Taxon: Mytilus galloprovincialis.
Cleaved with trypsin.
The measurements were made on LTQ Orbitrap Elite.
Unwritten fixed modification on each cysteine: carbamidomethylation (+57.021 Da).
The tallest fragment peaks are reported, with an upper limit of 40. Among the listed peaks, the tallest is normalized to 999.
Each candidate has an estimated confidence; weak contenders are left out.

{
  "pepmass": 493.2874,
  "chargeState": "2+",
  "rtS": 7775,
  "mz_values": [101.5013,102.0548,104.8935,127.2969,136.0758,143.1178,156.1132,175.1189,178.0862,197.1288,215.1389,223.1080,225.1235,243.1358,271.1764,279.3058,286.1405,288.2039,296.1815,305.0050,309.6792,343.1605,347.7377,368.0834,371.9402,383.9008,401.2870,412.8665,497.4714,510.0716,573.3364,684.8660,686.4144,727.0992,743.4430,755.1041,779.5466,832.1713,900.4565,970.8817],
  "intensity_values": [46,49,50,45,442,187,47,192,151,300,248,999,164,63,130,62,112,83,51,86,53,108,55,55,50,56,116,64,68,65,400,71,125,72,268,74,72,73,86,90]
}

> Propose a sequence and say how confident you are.
ELGLGDILR
Probability correct: 99%
Lower-ranked matches: none in contention

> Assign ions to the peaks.
102.0548 a1, 175.1189 y1, 215.1389 a2, 225.1235 b2-H2O, 243.1358 b2, 271.1764 y2-NH3, 286.1405 LGD internal, 288.2039 y2, 343.1605 GLGD internal, 401.2870 y3, 573.3364 y5, 686.4144 y6, 743.4430 y7

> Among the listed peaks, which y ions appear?
y1, y2, y3, y5, y6 and y7.

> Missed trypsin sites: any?
No missed sites.